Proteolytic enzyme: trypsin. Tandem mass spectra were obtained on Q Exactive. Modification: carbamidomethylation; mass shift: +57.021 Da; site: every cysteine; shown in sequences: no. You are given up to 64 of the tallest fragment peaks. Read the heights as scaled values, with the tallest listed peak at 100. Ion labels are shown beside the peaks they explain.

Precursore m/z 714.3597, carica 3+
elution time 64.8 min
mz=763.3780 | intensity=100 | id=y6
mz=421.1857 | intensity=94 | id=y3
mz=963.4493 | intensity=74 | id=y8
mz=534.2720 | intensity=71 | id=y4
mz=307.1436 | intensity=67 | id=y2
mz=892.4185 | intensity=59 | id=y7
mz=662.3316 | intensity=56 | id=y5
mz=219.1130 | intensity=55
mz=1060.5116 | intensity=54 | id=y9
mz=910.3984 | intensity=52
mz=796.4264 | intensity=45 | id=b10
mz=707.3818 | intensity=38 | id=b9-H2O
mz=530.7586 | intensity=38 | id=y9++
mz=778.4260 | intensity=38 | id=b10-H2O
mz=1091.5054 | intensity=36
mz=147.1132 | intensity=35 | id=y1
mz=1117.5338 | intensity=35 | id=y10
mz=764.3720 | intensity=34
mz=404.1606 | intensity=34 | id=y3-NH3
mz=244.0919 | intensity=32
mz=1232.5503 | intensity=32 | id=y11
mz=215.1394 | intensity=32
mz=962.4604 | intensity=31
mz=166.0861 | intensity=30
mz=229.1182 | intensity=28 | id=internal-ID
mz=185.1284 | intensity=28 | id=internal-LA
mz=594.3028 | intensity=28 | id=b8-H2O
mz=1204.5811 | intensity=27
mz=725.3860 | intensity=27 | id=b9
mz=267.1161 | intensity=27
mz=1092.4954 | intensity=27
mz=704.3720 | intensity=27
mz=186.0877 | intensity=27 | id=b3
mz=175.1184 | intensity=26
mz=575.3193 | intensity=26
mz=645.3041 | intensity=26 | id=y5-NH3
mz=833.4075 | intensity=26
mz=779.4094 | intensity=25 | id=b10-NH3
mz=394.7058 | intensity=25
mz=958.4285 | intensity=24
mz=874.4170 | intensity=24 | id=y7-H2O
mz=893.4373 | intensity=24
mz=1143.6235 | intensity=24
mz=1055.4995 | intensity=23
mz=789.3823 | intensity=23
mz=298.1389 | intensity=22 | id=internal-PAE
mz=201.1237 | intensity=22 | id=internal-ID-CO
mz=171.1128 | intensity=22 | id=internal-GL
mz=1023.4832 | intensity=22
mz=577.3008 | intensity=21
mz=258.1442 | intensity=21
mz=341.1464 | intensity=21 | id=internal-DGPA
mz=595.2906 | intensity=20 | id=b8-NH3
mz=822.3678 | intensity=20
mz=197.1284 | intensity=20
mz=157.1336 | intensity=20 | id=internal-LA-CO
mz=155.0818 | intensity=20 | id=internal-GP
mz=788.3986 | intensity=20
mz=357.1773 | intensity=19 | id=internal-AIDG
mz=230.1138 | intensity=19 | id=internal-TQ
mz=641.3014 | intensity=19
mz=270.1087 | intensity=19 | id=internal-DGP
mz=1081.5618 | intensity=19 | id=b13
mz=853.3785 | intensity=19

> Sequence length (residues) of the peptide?
22 residues in total.

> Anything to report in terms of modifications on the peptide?
No modifications to list.

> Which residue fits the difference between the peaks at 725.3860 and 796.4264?
Subtraction gives 71.0404, which matches the residue mass of alanine (A) (71.0371).

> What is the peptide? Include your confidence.
1. GAGQGGLALAIDGPAETQINCK | almost certain, 99%

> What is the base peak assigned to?
At m/z 763.3780 the ion is y6, which denotes the last 6 residues (TQINCK), charge 1+.